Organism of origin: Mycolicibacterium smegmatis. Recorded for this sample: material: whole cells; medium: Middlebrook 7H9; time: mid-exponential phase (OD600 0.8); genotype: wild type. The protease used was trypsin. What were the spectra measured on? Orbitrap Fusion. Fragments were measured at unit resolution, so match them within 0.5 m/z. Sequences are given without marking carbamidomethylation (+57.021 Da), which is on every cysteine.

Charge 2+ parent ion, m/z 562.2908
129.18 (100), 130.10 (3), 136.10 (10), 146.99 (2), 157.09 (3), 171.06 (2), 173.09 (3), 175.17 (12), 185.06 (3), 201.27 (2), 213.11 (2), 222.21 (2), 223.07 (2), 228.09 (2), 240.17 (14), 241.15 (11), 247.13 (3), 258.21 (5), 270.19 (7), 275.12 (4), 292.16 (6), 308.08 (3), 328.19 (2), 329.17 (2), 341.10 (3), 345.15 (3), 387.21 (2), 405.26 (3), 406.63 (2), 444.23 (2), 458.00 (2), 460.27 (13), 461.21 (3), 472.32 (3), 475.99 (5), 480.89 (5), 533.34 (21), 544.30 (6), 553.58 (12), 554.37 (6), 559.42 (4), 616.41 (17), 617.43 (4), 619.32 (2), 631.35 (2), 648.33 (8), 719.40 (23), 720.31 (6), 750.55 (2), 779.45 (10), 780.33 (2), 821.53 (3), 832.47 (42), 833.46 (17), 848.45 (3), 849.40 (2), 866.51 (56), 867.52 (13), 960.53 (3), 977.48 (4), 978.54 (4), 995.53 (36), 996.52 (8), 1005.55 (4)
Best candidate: YKLADGTAER (very likely)
Formula: C48H78N14O17 | Mass error: +0.1 ppm | Matched intensity: 29% | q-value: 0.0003 | Taxon: Mycolicibacterium smegmatis
Peak annotations:
157.09 y1-H2O
175.17 y1
275.12 b2-NH3
292.16 b2
387.21 b3-H2O
405.26 b3
480.89 y9++
533.34 y5
553.58 prec-H2O++
648.33 y6 or b6
719.40 y7
720.31 y7 isotope
832.47 y8
833.46 y8 isotope
960.53 y9